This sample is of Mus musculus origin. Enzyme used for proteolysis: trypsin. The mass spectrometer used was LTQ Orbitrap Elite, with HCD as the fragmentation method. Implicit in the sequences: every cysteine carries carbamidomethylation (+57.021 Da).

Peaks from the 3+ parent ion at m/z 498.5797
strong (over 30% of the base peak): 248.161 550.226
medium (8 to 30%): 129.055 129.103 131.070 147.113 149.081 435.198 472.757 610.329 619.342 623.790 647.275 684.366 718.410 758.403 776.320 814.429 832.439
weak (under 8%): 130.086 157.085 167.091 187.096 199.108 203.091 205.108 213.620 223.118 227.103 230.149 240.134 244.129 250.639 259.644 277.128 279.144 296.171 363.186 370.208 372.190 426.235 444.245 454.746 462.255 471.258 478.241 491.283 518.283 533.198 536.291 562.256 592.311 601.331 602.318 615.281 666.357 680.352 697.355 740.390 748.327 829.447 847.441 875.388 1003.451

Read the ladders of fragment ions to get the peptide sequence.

A precursor at m/z 498.5797 with charge 3+ means a neutral mass of 1492.717 Da.

Start at 19.018 (water plus a proton) and follow the y series from the C-terminus:
y1 147.113: +128.095 = K
y2 248.161: +101.048 = T
y3 363.186: +115.025 = D
y4 491.283: +128.097 = K
y5 619.342: +128.059 = Q
y6 718.410: +99.068 = V
From the end of the y ladder to the whole peptide (MH+): 775.31 = a gap that this step does not resolve

b series, read from the N-terminus, beginning at a proton (1.007):
b(n) 435.198: +434.191 = a gap that this step does not resolve
b(n) 550.226: +115.028 = D
b(n) 647.275: +97.049 = P
b(n) 776.320: +129.045 = E
b(n) 875.388: +99.068 = V
b(n) 1003.451: +128.063 = Q

Reading, N- to C-terminus: <gap 434.191>DPEVQKDTK (unresolved stretches are given as masses).

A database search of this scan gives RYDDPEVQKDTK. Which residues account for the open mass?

The gap of 434.191 is RYD, calculated 434.191.
Whole peptide: calculated 1492.716 Da, measured 1492.717.

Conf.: 99%
Peaks accounted for:
y1-H2O: 129.10
y1-NH3: 130.09
y1: 147.11
int PE-CO: 199.11
int PE: 227.10
y2-H2O: 230.15
int KD: 244.13
y2: 248.16
y3: 363.19
int QKD: 372.19
b3: 435.20
int VQKD: 471.26
y8++: 472.76
y4: 491.28
b4-NH3: 533.20
b4: 550.23
y5-H2O: 601.33
y5-NH3: 602.32
b10-NH3++: 615.28
y5: 619.34
b10++: 623.79
b5: 647.28
int PEVQKD: 697.36
y6: 718.41
a6: 748.33
b6: 776.32
y7-H2O: 829.45
b7: 875.39
b8: 1003.45